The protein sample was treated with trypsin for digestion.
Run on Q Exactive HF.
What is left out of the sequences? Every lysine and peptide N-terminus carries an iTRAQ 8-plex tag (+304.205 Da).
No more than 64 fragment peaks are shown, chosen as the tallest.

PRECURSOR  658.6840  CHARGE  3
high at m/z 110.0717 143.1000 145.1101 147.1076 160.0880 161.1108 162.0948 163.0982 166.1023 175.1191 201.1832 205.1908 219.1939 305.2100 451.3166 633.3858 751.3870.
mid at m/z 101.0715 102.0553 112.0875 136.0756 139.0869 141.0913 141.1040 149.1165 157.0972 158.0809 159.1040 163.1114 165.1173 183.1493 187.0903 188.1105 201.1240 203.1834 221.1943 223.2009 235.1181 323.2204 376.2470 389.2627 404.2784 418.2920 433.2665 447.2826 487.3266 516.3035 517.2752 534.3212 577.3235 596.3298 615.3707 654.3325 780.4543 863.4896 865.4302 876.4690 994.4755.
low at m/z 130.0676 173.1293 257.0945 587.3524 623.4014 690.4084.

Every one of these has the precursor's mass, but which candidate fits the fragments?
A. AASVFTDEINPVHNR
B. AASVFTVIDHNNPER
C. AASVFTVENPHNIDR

AASVFTVENPHNIDR, candidate C. A count of matched b and y ions gives 6 for A, 7 for B and 11 for C.

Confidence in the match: 99%
Labelled peaks:
y(1): 175.1191
y(4): 517.2752
y(5): 654.3325
y(6): 751.3870
y(7): 865.4302
y(8): 994.4755
b(1): 376.2470
b(2): 447.2826
b(3): 534.3212
b(4): 633.3858
b(5): 780.4543
b(3)-H2O: 516.3035
b(4)-H2O: 615.3707
b(6)-H2O: 863.4896
immonium E: 102.0553
immonium H: 110.0717
immonium R-NH3: 112.0875